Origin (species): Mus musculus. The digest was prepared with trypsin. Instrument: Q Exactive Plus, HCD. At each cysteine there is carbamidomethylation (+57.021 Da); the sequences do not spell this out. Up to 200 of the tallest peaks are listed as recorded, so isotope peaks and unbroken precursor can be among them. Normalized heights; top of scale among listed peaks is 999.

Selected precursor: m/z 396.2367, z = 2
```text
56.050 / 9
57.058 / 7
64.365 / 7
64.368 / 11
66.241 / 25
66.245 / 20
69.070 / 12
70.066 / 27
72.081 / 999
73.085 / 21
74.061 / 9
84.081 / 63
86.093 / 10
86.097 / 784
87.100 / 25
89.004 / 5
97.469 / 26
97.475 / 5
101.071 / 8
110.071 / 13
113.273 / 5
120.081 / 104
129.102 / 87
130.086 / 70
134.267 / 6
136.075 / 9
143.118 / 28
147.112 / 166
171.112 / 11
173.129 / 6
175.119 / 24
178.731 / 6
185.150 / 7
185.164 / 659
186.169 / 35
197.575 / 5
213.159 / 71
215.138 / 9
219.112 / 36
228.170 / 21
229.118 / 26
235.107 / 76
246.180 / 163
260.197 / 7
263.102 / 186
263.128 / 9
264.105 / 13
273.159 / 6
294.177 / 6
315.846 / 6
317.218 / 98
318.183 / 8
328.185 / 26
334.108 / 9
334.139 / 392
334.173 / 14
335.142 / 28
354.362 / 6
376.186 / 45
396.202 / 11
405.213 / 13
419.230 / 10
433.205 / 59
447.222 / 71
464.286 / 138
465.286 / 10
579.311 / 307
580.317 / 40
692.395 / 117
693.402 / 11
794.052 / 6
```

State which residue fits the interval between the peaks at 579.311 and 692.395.
Between the peaks lies a gap of 113.084, matching leucine or isoleucine (L/I), for which the residue mass is 113.084.

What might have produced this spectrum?
VIDFAVK
Estimated confidence: 99%

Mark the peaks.
- y1, 147.112
- y2, 246.180
- y3, 317.218
- y4, 464.286
- y5, 579.311
- y6, 692.395
- b2, 213.159
- b3, 328.185
- y1-H2O, 129.102
- y1-NH3, 130.086
- y2-H2O, 228.170
- a2, 185.164
- internal AV-CO, 143.118
- internal AV, 171.112
- internal FA, 219.112
- internal ID, 229.118
- internal DF-CO, 235.107
- internal DF, 263.102
- internal FAV, 318.183
- internal DFA, 334.139
- internal IDF, 376.186
- internal DFAV, 433.205
- internal IDFA, 447.222
- immonium V, 72.081
- immonium K-NH3, 84.081
- immonium L/I, 86.097
- immonium F, 120.081
- immonium V 13C, 73.085
- immonium L/I 13C, 87.100
- a2 13C, 186.169
- internal DF 13C, 264.105
- internal DFA 13C, 335.142
- y4 13C, 465.286
- y5 13C, 580.317
- y6 13C, 693.402